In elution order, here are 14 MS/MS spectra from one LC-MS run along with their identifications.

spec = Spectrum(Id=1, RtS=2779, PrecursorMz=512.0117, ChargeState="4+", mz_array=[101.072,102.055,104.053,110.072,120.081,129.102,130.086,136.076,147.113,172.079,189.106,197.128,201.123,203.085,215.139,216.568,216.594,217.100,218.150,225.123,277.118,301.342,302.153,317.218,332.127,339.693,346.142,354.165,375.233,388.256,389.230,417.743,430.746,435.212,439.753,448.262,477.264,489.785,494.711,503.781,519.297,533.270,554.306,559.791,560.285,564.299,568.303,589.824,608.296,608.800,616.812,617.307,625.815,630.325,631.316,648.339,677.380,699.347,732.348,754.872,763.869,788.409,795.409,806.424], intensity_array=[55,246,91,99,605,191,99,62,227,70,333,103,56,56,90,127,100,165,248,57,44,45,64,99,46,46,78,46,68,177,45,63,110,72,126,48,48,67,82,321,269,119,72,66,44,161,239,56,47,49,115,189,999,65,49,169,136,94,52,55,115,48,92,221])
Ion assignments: 147.113 y1 +K, 218.150 y2 +A, 317.218 y3 +V, 388.256 y4 +A, 519.297 y5 +M, 648.339 y6 +E, 795.409 y7 +F, 339.693 b5^2+, 389.230 b6^2+ +V, 439.753 b7^2+ +T, 503.781 b8^2+ +Q, 568.303 b9^2+ +E, 625.815 b10^2+ +D, 699.347 b11^2+ +F, 763.869 b12^2+ +E, 129.102 y1-H2O, 130.086 y1-NH3, 201.123 y2-NH3, 630.325 y6-H2O, 631.316 y6-NH3, 430.746 b7-H2O^2+, 559.791 b9-NH3^2+, 616.812 b10-H2O^2+, 617.307 b10-NH3^2+, 754.872 b12-H2O^2+, 102.055 a1, 203.085 internal-MA, 277.118 internal-FE, 302.153 internal-MAV, 332.127 internal-EMA, 101.072 imm(Q), 104.053 imm(M), 110.072 imm(H), 120.081 imm(F)
Leading candidate: ERRVHVTQEDFEMAVAK (99%)

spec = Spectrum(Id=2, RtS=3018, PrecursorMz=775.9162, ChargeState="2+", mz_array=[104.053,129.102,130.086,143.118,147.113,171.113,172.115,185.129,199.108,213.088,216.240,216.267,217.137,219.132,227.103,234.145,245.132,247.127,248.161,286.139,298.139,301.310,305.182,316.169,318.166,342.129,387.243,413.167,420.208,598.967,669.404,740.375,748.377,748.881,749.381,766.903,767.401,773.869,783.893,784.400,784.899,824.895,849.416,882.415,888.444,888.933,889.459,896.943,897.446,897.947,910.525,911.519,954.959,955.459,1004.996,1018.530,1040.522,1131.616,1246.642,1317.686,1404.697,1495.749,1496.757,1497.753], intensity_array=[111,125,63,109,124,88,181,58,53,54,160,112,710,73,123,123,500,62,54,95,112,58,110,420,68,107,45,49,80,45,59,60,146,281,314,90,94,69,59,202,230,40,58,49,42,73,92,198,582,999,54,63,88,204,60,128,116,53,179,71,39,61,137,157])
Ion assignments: 147.113 y1 +K, 234.145 y2 +S, 305.182 y3 +A, 420.208 y4 +D, 882.415 y8, 669.404 b6, 1018.530 b9 +GYE, 1131.616 b10 +I, 1246.642 b11 +D, 1317.686 b12 +A, 1404.697 b13 +S, 129.102 y1-H2O, 130.086 y1-NH3, 766.903 precursor-H2O^2+, 767.401 precursor-NH3^2+
Leading candidate: RTAVLQGYEIDASK (90%)

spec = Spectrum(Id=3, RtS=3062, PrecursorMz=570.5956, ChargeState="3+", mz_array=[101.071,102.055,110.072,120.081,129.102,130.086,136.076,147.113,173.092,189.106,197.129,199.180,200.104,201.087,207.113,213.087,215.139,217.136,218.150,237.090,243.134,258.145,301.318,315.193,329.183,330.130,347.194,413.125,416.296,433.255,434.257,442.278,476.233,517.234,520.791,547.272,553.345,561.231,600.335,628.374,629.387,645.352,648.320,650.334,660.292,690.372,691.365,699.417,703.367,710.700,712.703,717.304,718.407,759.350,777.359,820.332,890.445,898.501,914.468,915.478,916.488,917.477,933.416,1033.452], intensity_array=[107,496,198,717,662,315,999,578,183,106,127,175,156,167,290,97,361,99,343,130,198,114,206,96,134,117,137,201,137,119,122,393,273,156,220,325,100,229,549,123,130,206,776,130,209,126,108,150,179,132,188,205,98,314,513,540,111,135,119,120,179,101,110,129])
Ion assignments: 147.113 y1 +K, 218.150 y2 +A, 347.194 y3 +E, 476.233 y4 +E, 547.272 y5 +A, 648.320 y6 +T, 777.359 y7 +E, 890.445 y8 +L, 561.231 b5, 660.292 b6 +V, 820.332 b8 +GC, 933.416 b9 +L, 129.102 y1-H2O, 130.086 y1-NH3, 329.183 y3-H2O, 759.350 y7-H2O, 1033.452 y10-NH3, 517.234 y10-NH3^2+, 717.304 y14-NH3^2+, 330.130 internal-AEE, 102.055 imm(E)
Leading candidate: KMEDGVGCLETAEEAK (99%)

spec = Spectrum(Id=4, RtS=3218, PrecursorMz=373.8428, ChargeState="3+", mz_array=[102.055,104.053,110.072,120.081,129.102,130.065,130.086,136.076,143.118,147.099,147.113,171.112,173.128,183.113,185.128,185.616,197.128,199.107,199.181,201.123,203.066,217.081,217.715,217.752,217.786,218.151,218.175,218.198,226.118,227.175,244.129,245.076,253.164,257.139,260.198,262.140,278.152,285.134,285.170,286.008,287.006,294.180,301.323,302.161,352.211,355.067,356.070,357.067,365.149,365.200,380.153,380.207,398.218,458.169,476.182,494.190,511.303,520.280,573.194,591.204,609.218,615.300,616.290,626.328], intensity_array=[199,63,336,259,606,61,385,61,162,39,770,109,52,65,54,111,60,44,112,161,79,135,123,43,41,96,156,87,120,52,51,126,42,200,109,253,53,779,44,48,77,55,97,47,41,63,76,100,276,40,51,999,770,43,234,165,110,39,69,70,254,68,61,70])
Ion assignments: 147.113 y1 +K, 262.140 y2 +D, 365.149 y3 +C, 494.190 y4 +E, 609.218 y5 +D, 285.134 b2 +HF, 398.218 b3 +I, 511.303 b4 +L, 626.328 b5 +D, 129.102 y1-H2O, 130.086 y1-NH3, 244.129 y2-H2O, 476.182 y4-H2O, 591.204 y5-H2O, 380.207 b3-H2O, 257.139 a2, 199.181 internal-IL-CO, 217.081 internal-DE-CO, 227.175 internal-IL, 245.076 internal-DE, 102.055 imm(E), 110.072 imm(H), 120.081 imm(F)
Leading candidate: HFILDECDK (99%)

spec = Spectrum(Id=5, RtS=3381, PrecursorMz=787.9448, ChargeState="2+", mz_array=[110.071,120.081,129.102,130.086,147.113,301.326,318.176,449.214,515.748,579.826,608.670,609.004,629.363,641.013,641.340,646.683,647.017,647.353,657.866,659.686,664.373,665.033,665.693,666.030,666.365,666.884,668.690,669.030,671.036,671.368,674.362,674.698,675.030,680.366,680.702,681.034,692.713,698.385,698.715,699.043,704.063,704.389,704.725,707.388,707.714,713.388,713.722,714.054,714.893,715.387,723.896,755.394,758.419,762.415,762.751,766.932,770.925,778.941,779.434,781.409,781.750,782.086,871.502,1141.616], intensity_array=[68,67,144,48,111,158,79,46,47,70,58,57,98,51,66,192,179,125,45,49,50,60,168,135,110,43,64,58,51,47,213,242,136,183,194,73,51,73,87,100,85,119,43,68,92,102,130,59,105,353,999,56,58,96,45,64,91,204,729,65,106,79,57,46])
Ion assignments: 147.113 y1 +K, 318.176 y3 +GN, 871.502 y8, 449.214 b3 +RYE, 704.389 b5 +RV, 579.826 b9^2+, 629.363 b10^2+ +V, 657.866 b11^2+ +G, 714.893 b12^2+ +N, 129.102 y1-H2O, 130.086 y1-NH3, 1141.616 b9-NH3, 778.941 precursor-H2O^2+, 779.434 precursor-NH3^2+
Leading candidate: RYERVPMILVGNK (99%)

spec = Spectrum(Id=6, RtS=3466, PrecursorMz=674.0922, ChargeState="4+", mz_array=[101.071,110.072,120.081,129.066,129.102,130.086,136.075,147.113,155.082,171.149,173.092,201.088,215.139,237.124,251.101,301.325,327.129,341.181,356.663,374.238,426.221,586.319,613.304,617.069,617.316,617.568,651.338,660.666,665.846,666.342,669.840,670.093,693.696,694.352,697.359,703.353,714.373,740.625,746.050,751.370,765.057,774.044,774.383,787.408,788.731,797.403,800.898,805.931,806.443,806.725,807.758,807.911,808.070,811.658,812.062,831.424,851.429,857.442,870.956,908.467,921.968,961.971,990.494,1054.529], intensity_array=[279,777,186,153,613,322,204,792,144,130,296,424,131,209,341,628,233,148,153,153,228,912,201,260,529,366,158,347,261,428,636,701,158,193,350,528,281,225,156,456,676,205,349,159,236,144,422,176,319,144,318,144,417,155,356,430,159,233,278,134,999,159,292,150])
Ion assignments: 147.113 y1 +K, 374.238 y3 +NI, 586.319 y5 +PD, 714.373 y6 +Q, 851.429 y7 +H, 426.221 y7^2+, 617.069 y21^4+, 751.370 b13^2+, 800.898 b14^2+ +V, 857.442 b15^2+ +L, 921.968 b16^2+ +E, 990.494 b17^2+ +H, 660.666 b17^3+, 1054.529 b18^2+ +Q, 703.353 b18^3+, 774.044 b20^3+ +PD, 812.062 b21^3+ +N, 129.102 y1-H2O, 130.086 y1-NH3, 697.359 y6-NH3, 669.840 precursor-NH3^4+, 327.129 internal-PDN, 101.071 imm(Q), 110.072 imm(H), 136.075 imm(Y), 617.316 y21^4+ isotope, 617.568 y21^4+ 2nd isotope, 670.093 precursor-NH3^4+ isotope, 774.383 b20^3+ isotope
Leading candidate: LDHYRAALRSCSQVLEHQPDNIK (90%)

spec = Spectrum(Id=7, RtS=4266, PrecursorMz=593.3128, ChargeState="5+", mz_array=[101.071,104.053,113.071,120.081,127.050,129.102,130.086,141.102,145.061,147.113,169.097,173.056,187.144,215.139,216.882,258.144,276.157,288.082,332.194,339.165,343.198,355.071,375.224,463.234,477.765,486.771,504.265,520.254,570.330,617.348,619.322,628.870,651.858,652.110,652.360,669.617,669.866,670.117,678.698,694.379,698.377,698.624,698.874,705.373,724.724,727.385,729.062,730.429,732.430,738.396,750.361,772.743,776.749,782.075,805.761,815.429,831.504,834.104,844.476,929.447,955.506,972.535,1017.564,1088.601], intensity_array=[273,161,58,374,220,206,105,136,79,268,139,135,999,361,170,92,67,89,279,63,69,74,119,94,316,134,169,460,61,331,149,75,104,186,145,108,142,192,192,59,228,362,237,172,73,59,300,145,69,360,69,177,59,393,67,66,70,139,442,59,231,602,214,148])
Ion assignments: 147.113 y1 +K, 332.194 y3 +GQ, 463.234 y4 +M, 520.254 y5 +G, 619.322 y6 +V, 750.361 y7 +M, 678.698 y19^3+, 173.056 b2 +GD, 288.082 b3 +D, 929.447 b9, 705.373 b20^3+, 738.396 b21^3+ +V, 782.075 b22^3+ +M, 834.104 b24^3+ +VG, 129.102 y1-H2O, 130.086 y1-NH3, 258.144 y2-NH3, 145.061 a2, 101.071 imm(Q), 104.053 imm(M), 120.081 imm(F)
Leading candidate: GDDAPRAVFPSIVGRPRHQGVMVGMGQK (90%)
Likely interfering peptide: TLQNILEVEK (2+, m/z 593.84): 215.139 b2, 276.157 y2, 343.198 b3, 375.224 y3, 504.265 y4, 617.348 y5, 730.429 y6, 844.476 y7, 972.535 y8

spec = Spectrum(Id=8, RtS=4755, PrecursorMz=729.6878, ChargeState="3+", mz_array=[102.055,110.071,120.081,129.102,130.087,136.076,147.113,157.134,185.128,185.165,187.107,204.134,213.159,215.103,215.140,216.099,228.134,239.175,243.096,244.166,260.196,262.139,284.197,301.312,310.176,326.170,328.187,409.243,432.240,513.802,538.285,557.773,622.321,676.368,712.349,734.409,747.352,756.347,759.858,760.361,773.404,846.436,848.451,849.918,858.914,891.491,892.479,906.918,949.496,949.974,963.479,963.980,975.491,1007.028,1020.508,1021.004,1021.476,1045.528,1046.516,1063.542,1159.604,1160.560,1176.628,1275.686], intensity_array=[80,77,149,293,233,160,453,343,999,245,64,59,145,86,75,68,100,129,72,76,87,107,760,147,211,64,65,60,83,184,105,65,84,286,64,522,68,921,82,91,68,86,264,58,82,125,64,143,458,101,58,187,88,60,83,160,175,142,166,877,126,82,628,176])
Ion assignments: 147.113 y1 +K, 262.139 y2 +D, 432.240 y4 +GL, 676.368 y6 +PF, 712.349 y12^2+, 756.347 b13^2+, 906.918 b16^2+ +PFG, 129.102 y1-H2O, 130.087 y1-NH3, 747.352 b7-NH3, 102.055 imm(E), 120.081 imm(F)
Leading candidate: [Gln->pyro-Glu]-QRGREGPVQFEEDPFGLDK (90%)
Likely interfering peptide: ALVINTNPVEVYK (2+, m/z 730.41): 185.128 b2, 284.197 b3, 310.176 y2, 409.243 y3, 538.285 y4, 734.409 y6, 848.451 y7, 949.496 y8, 1063.542 y9, 1176.628 y10, 1275.686 y11

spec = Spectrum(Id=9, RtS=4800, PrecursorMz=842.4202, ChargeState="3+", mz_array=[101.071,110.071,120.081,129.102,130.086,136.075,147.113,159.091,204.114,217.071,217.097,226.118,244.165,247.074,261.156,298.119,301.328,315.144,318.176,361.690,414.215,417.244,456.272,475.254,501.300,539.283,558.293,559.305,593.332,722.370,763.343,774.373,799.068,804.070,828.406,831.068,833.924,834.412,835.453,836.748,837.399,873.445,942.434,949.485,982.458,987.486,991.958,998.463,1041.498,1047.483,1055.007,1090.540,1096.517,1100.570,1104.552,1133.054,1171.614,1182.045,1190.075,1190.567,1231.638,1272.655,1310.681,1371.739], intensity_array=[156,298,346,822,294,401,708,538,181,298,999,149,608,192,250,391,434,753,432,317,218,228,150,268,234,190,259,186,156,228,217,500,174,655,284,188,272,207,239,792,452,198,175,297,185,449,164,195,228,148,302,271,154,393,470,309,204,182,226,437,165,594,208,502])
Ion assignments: 147.113 y1 +K, 261.156 y2 +N, 318.176 y3 +G, 417.244 y4 +V, 501.300 y9^2+, 1231.638 y11 +DD, 456.272 b3 +RWL, 593.332 b4 +H, 722.370 b5 +E, 361.690 b5^2+, 835.453 b6 +I, 475.254 b7^2+ +N, 539.283 b8^2+ +Q, 998.463 b16^2+, 1055.007 b17^2+ +L, 1104.552 b18^2+ +V, 1133.054 b19^2+ +G, 1190.075 b20^2+ +N, 129.102 y1-H2O, 130.086 y1-NH3, 837.399 y15-NH3^2+, 836.748 precursor-NH3^3+, 101.071 imm(Q), 110.071 imm(H), 159.091 imm(W), 1190.567 b20^2+ isotope
Leading candidate: RWLHEINQNCDDVCRILVGNK (99%)

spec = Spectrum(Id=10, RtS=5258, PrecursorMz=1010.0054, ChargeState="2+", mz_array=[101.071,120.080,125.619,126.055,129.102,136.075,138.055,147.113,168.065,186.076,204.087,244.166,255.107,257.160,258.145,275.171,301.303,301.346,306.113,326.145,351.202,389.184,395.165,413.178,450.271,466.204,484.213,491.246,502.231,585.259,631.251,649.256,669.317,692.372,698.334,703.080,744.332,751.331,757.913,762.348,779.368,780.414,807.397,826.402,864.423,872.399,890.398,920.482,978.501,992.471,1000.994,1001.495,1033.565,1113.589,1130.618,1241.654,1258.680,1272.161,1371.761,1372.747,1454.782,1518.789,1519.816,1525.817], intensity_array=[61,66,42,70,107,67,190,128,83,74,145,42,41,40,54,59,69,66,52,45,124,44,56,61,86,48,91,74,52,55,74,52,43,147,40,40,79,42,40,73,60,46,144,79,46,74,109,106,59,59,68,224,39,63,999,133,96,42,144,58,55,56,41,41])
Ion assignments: 147.113 y1 +K, 275.171 y2 +Q, 491.246 y4 +SE, 751.331 y6 +ME, 992.471 y8 +QL, 129.102 y1-H2O, 257.160 y2-H2O, 258.145 y2-NH3, 101.071 a1, 1000.994 precursor-H2O^2+, 1001.495 precursor-NH3^2+
Leading candidate: QQLEQRLMQLMESEQK (90%)

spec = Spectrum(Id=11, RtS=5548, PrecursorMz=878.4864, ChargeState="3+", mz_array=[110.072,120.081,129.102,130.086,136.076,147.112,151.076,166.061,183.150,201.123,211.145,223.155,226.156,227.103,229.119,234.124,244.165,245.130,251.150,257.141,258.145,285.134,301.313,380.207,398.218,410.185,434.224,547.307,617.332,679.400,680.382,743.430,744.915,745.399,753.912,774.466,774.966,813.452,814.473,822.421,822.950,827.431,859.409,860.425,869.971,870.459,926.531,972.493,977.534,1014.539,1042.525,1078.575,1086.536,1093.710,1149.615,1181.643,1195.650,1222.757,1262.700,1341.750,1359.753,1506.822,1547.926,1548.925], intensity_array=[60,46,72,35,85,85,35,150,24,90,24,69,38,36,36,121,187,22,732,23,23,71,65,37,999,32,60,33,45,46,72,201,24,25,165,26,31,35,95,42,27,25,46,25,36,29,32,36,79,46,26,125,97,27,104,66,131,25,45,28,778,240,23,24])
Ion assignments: 147.112 y1 +K, 244.165 y2 +P, 1093.710 y10, 1222.757 y11 +E, 1547.926 y14 +PEV, 774.466 y14^2+, 859.409 b8, 972.493 b9 +L, 1086.536 b10 +N, 1195.650 b22^2+, 129.102 y1-H2O, 130.086 y1-NH3, 226.156 y2-H2O, 774.966 y14^2+ isotope, 1548.925 y14 isotope
Leading candidate: AIRESGMNLNPEVEGTLIRVPIPK (90%)
Likely interfering peptide: IHFPLATYAPVISAEK (2+, m/z 878.98): 251.150 b2, 398.218 b3, 434.224 y4, 547.307 y5, 743.430 y7, 814.473 y8, 977.534 y9, 1014.539 b9, 1078.575 y10, 1149.615 y11, 1262.700 y12, 1359.753 y13, 1506.822 y14

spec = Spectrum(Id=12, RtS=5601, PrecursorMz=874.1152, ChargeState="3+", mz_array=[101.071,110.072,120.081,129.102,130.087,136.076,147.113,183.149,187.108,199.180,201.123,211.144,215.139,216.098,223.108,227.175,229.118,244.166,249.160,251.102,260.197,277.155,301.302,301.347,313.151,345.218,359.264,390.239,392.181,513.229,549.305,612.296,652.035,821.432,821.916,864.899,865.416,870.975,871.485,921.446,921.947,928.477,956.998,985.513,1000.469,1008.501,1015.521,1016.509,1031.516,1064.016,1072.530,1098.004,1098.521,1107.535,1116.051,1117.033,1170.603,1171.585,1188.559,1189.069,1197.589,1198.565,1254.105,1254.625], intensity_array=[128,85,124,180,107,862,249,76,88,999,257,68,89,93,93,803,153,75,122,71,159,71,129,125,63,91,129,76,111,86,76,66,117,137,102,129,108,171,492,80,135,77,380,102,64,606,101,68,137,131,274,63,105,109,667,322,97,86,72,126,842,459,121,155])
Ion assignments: 147.113 y1 +K, 260.197 y2 +L, 359.264 y3 +V, 871.485 y8, 985.513 y9 +N, 1170.603 y11 +GQ, 821.432 y15^2+, 870.975 y16^2+ +V, 928.477 y17^2+ +D, 956.998 y18^2+ +G, 1008.501 y19^2+ +C, 1072.530 y20^2+ +Q, 1116.051 y21^2+ +S, 1197.589 y22^2+ +Y, 1254.105 y23^2+ +L, 227.175 b2 +IL, 390.239 b3 +Y, 129.102 y1-H2O, 130.087 y1-NH3, 1064.016 y20-NH3^2+, 1107.535 y21-NH3^2+, 1188.559 y22-H2O^2+, 1189.069 y22-NH3^2+, 199.180 a2, 201.123 internal-EV-CO, 216.098 internal-SQ, 223.108 internal-YS-CO, 229.118 internal-EV, 249.160 internal-LY-CO, 251.102 internal-YS, 277.155 internal-LY, 313.151 internal-NPT, 513.229 internal-PTNAE, 612.296 internal-PTNAEV, 101.071 imm(Q), 136.076 imm(Y)
Leading candidate: ILYSQCGDVMRALGQNPTNAEVLK (99%)

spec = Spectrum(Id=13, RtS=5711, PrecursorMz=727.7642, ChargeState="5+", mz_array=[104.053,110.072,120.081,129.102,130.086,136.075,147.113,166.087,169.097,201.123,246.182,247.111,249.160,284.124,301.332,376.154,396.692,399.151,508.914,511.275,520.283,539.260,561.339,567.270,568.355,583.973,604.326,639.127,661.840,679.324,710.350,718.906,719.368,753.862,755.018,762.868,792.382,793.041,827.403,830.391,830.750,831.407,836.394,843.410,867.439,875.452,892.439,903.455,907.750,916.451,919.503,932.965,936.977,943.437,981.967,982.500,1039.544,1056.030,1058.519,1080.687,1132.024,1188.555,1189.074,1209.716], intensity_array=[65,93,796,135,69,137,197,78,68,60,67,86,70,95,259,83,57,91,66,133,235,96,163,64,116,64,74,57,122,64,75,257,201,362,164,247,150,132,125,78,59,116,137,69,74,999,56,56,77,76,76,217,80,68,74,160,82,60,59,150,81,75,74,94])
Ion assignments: 147.113 y1 +K, 246.182 y2 +V, 561.339 y5 +PAF, 919.503 y8 +LNM, 875.452 y15^2+, 583.973 y15^3+, 932.965 y16^2+ +D, 982.500 y17^2+ +V, 1056.030 y18^2+ +F, 568.355 b5, 1039.544 b10, 520.283 b10^2+, 604.326 b12^2+ +PA, 661.840 b13^2+ +D, 762.868 b15^2+ +DS, 508.914 b15^3+, 836.394 b16^2+ +F, 943.437 b18^2+ +VD, 129.102 y1-H2O, 130.086 y1-NH3, 511.275 b10-H2O^2+, 710.350 b14-H2O^2+, 753.862 b15-H2O^2+, 827.403 b16-H2O^2+, 169.097 internal-PA, 284.124 internal-PAD, 399.151 internal-PADD, 104.053 imm(M), 120.081 imm(F), 136.075 imm(Y)
Leading candidate: RKPSVPDTASPADDSFVDPGERLYDLNMPAFVK (90%)

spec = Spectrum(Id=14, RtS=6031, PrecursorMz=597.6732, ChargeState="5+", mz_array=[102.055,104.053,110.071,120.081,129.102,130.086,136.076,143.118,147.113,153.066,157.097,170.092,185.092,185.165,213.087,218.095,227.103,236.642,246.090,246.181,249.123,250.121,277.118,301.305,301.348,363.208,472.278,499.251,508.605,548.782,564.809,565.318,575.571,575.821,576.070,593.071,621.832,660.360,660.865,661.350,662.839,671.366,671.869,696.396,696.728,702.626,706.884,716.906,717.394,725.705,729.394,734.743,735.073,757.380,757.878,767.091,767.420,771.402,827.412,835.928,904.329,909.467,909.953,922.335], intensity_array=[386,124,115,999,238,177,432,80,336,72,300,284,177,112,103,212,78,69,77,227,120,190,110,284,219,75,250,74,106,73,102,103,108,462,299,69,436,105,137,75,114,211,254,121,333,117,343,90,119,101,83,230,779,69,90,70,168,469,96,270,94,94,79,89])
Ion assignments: 147.113 y1 +K, 246.181 y2 +V, 472.278 y4 +PE, 236.642 y4^2+, 564.809 y9^2+, 621.832 y10^2+ +N, 671.366 y11^2+ +V, 706.884 y12^2+ +A, 771.402 y13^2+ +E, 835.928 y14^2+ +E, 909.467 y15^2+ +F, 246.090 b2 +NM, 129.102 y1-H2O, 130.086 y1-NH3, 827.412 y14-NH3^2+, 218.095 a2, 227.103 internal-PE, 249.123 internal-FE-CO, 277.118 internal-FE, 102.055 imm(E), 104.053 imm(M), 110.071 imm(H), 120.081 imm(F), 136.076 imm(Y), 671.869 y11^2+ isotope
Leading candidate: NMETMHMEYFEEAVNYLRSHPEVK (90%)

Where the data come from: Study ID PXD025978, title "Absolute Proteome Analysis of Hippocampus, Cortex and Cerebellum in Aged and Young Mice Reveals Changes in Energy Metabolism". The sample under study is from Mus musculus. Sample details: strain: C57BL/10J; extract: SDS lysate, MED FASP LysC and trypsin digest. Digestion of the proteins employed trypsin. Run on Q Exactive HF, fragmented with HCD.